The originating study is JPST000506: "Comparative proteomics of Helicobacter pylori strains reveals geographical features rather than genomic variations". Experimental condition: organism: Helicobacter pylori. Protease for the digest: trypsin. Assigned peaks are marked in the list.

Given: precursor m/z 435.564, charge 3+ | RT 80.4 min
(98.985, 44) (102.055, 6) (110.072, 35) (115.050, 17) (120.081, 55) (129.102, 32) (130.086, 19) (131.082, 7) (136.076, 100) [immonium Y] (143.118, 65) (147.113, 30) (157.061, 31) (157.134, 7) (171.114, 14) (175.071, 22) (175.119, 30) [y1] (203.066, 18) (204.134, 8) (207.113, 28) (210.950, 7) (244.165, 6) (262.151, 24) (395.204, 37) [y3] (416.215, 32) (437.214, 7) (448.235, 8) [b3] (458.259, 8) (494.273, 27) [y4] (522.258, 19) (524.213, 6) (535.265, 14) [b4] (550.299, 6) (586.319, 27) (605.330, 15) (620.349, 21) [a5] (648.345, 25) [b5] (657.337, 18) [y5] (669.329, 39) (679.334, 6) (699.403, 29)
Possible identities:
  RQYSLYVGYR [99%]
Modifications: none | Explained intensity: 30% | Bonds covered: 6 of 9 | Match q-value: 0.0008 | Neutral mass: 1303.670 Da | Residues the ladder does not order: R1-Y3, G8-Y9